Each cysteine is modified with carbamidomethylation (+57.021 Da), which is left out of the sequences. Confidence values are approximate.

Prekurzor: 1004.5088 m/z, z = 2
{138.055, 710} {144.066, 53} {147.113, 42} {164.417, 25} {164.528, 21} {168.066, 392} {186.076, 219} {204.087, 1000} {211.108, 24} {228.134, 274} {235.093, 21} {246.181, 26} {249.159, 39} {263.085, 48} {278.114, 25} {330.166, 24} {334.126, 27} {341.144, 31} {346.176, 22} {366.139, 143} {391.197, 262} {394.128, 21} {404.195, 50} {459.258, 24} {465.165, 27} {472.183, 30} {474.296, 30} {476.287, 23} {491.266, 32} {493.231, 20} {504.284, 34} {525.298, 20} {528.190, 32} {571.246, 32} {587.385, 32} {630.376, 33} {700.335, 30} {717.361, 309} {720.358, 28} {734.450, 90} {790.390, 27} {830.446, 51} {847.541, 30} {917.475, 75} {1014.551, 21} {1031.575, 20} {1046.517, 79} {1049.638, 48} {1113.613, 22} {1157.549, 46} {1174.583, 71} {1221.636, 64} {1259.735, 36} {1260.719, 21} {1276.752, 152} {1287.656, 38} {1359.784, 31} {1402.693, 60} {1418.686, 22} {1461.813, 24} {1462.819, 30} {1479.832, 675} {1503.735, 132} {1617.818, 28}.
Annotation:
oxonium HexNAc fragment 138.06
oxonium HexNAc fragment 144.07
y1 147.11
oxonium HexNAc-2H2O 168.07
oxonium HexNAc-H2O 186.08
oxonium HexNAc 204.09
b2-NH3 211.11
b2 228.13
y2 246.18
oxonium HexHexNAc 366.14
y4 474.30
b5-H2O 525.30
oxonium Hex2HexNAc 528.19
y5 587.39
y6 734.45
y7 847.54
b9-NH3 1014.55
b9 1031.58
y9 1049.64
b10-NH3 1113.61
Y0 1276.75
Y1 1479.83
Top hit: LN[Glycan:HexNAc2Hex2]TTIFLDLVK selected as M+1 (prob. 0.90)
Elemental formula: C88H147N15O37; Calculated mass: 2006.0082 Da; Matched intensity: 66%; Cleavages seen: 7 of 10; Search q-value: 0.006; Source protein: Uncharacterized protein (PSYICH_LOCUS2975, A0A9P0CKX7); Protein positions: 42-52; Observed mass: 2007.003 Da (M+1 peak)

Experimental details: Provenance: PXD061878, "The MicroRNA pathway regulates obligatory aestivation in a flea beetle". Source species: Psylliodes chrysocephalus. Experimental condition: material: whole body, adult females (pool of 4). The protease used was trypsin. Note that the data were acquired on Q Exactive with HCD fragmentation.